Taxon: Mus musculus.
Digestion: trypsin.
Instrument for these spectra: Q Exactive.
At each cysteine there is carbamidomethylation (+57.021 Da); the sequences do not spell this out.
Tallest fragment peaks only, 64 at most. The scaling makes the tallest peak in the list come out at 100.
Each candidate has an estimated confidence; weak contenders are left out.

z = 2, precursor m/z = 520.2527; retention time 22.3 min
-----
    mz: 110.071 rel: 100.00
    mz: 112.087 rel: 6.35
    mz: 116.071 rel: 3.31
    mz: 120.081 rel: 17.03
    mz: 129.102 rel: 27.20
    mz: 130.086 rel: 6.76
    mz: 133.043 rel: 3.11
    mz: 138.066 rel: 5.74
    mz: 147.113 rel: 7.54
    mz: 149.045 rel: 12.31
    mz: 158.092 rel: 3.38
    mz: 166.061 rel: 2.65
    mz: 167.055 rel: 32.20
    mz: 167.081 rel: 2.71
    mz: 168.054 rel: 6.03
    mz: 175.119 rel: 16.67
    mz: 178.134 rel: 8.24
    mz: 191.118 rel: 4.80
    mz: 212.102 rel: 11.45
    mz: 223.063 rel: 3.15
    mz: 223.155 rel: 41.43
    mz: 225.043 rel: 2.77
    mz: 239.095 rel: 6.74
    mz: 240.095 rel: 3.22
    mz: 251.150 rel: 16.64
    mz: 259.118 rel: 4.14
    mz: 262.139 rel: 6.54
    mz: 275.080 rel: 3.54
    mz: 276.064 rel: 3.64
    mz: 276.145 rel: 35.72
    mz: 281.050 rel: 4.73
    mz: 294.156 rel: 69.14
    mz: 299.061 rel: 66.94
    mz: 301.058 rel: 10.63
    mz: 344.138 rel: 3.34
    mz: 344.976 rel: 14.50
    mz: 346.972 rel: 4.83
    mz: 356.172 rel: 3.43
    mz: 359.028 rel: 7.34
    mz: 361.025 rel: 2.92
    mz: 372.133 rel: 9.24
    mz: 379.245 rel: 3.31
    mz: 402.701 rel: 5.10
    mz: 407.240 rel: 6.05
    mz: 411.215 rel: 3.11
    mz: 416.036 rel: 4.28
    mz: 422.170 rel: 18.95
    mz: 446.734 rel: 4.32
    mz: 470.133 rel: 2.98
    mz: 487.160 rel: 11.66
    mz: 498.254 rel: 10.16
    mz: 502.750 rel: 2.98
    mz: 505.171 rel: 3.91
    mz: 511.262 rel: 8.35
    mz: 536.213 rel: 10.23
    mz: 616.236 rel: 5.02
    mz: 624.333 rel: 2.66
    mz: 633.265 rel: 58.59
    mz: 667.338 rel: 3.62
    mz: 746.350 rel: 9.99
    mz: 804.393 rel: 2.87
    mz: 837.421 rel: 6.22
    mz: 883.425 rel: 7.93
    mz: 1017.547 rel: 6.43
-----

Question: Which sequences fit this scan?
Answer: GVHIPNCDK 99%

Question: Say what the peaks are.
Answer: y1 at 147.113 | y2 at 262.139 | y3 at 422.170 | y4 at 536.213 | y5 at 633.265 | y6 at 746.350 | b3 at 294.156 | b4 at 407.240 | y1-NH3 at 130.086 | y5-NH3 at 616.236 | b3-H2O at 276.145 | a2 at 129.102 | a4 at 379.245 | PN internal at 212.102 | HI-CO internal at 223.155 | HI internal at 251.150 | NC internal at 275.080 | CD internal at 276.064 | PNC internal at 372.133 | PNCD internal at 487.160 | imm. H at 110.071 | imm. C(cam) at 133.043

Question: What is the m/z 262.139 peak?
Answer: m/z 262.139 is labelled y2, which refers to the last 2 residues (DK), charge 1+.

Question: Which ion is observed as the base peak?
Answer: The signal at m/z 110.071 corresponds to imm. H, namely the immonium ion of histidine.

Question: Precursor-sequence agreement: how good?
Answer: theoretical_mz=520.2531; error=-0.8 ppm.